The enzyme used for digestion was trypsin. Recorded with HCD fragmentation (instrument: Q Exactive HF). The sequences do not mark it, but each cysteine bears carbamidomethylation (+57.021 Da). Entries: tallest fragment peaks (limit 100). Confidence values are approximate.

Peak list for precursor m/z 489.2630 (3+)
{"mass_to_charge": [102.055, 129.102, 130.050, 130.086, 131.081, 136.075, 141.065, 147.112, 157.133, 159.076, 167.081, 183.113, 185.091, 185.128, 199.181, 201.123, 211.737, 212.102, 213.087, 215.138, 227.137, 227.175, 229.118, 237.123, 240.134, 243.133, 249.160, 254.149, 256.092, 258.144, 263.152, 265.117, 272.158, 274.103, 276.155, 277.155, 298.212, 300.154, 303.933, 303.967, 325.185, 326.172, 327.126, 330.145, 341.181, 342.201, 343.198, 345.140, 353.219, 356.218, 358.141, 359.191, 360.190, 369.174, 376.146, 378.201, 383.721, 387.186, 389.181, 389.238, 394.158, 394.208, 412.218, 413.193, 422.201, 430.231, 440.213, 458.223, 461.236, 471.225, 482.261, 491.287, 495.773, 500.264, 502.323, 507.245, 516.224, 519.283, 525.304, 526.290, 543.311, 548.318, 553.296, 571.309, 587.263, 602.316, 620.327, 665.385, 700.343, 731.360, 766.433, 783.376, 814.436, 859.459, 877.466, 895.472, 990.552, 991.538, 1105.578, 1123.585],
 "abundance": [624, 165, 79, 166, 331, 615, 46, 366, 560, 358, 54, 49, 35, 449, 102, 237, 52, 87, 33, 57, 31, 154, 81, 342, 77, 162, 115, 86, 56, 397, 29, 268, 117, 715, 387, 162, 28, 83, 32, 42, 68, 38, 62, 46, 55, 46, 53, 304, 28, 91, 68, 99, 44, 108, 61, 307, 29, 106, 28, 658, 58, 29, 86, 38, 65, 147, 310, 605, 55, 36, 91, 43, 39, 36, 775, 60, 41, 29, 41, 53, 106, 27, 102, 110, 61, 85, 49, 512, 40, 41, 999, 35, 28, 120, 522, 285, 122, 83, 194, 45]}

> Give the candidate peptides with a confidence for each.
LASADIETYLLEK
Estimated probability: 0.99

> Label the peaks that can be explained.
102.055 = imm E, 129.102 = y1-H2O, 130.086 = y1-NH3, 131.081 = AS-CO internal, 136.075 = imm Y, 141.065 = AS-H2O internal, 147.112 = y1, 157.133 = a2, 159.076 = AS internal, 185.128 = b2, 199.181 = LL-CO internal, 201.123 = DI-CO internal, 215.138 = IE-CO internal, 227.175 = LL internal, 229.118 = DI internal, 237.123 = TY-CO internal, 243.133 = IE internal, 249.160 = YL-CO internal, 254.149 = b3-H2O, 256.092 = SAD-H2O internal, 258.144 = y2-H2O, 265.117 = TY internal, 272.158 = b3, 274.103 = SAD internal, 276.155 = y2, 277.155 = YL internal, 300.154 = ADI internal, 325.185 = b4-H2O, 343.198 = b4, 345.140 = ASAD internal, 356.218 = LLE internal, 360.190 = TYL-H2O internal, 376.146 = ETY-H2O internal, 378.201 = TYL internal, 383.721 = y6++, 387.186 = SADI internal, 389.238 = y3, 394.158 = ETY internal, 430.231 = a5, 440.213 = b5-H2O, 458.223 = b5, 491.287 = TYLL internal, 495.773 = y8-H2O++, 502.323 = y4, 507.245 = IETY internal, 519.283 = YLLE internal, 543.311 = a6, 553.296 = b6-H2O, 571.309 = b6, 665.385 = y5, 700.343 = b7, 766.433 = y6, 877.466 = y7-H2O, 895.472 = y7, 990.552 = y8-H2O, 991.538 = y8-NH3, 1105.578 = y9-H2O, 1123.585 = y9

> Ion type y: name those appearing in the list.
y1, y2, y3, y4, y5, y6, y7 and y9.

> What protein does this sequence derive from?
Myosin-2 (Myh2, G3UW82), residues 261 to 273 (other genes whose proteins hold it: 7).